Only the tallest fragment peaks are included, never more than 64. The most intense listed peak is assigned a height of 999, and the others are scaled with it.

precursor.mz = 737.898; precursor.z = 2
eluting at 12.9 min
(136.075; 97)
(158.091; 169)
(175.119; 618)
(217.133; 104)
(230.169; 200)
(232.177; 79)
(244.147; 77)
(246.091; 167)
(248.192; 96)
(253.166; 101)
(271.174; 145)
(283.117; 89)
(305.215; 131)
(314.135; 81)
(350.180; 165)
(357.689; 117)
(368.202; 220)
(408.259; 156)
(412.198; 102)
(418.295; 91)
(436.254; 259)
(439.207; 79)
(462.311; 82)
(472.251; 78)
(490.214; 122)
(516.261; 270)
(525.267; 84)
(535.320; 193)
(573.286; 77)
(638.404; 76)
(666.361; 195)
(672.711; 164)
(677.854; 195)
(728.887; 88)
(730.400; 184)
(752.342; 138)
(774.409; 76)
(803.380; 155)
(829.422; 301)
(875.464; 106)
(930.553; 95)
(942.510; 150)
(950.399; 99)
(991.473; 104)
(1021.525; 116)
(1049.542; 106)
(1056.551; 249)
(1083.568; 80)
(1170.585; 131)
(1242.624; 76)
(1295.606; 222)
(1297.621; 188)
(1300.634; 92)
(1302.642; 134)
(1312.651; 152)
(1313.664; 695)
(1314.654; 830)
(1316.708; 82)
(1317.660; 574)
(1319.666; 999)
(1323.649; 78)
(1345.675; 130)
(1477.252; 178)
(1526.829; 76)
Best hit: (+304.21)-MVMYLNMLR (confidence 0.99)
Mods: a TMTpro tag on the N-terminus | Share of listed intensity explained: 26% | Backbone bonds with an ion: 7 of 8 | Protein: Sorting nexin-27 (SNX27, Q96L92) | Protein positions: 411-419 | Order not shown by the fragments: M7-L8
Matched peaks: 136.075 (imm. Y) | 158.091 (y1-NH3) | 175.119 (y1) | 271.174 (y2-NH3) | 305.215 (cleaved tag) | 408.259 (a1) | 436.254 (b1) | 516.261 (y4-NH3) | 535.320 (b2) | 666.361 (b3) | 728.887 (p-H2O++) | 829.422 (b4) | 942.510 (b5) | 1056.551 (b6)

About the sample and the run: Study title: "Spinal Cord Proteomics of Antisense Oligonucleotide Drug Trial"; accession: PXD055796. The sample comes from Homo sapiens. Experimental condition: run type: fraction series; material: spinal cord tissue; extract: high-pH reversed-phase peptide fraction; fraction: 43. The peptides come from proteins digested with trypsin. MS/MS on Orbitrap Astral, fragmentation by HCD.